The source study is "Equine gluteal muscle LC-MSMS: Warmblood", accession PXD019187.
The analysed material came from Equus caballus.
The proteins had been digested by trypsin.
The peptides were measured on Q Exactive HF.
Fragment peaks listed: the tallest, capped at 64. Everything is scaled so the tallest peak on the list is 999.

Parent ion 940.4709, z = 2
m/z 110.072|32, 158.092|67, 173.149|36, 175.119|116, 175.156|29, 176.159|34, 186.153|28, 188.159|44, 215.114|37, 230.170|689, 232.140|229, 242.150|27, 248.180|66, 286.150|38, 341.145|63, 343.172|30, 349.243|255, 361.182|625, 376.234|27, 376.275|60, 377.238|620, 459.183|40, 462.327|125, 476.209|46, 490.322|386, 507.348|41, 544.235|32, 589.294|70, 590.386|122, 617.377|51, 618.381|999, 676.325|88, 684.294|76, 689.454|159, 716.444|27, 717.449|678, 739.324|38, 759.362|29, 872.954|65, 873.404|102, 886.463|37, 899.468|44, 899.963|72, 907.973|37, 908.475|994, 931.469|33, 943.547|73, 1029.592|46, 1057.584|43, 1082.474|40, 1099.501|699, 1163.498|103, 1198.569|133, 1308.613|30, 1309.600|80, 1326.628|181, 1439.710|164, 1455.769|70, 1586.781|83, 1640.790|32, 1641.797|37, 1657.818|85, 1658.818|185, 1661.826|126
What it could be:
  [TMT6plex]-FIQVPENM[Oxidation]SIDEGR (prob. 0.99)
Elemental formula: C78[13C]4H131N20[15N]O27S; Calculated mass: 1878.9349 Da; Error: -4.0 ppm; Cleavages seen: 12 of 13; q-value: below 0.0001; Protein match: Myotilin (MYOT, A0A9L0SLA5); Residues: 562-575; Organism: Equus caballus; Residues the ladder does not order: P5-E6
Fragment assignments:
- 158.092: y1-17
- 175.119: y1
- 215.114: y2-17
- 230.170: cleaved tag
- 232.140: y2
- 242.150: internal-IQ
- 341.145: internal-PEN
- 343.172: y3-18
- 349.243: a1
- 361.182: y3
- 377.238: b1
- 459.183: y4-17
- 462.327: a2
- 476.209: y4
- 490.322: b2
- 589.294: y5
- 590.386: a3
- 618.381: b3
- 676.325: y6
- 689.454: a4
- 717.449: b4
- 759.362: y7-64
- 873.404: y8-64
- 908.475: p-64^2
- 931.469: p-18^2
- 943.547: b6
- 1029.592: a7
- 1057.584: b7
- 1099.501: y10-64
- 1163.498: y10
- 1198.569: y11-64
- 1326.628: y12-64
- 1439.710: y13-64
- 1455.769: b11-64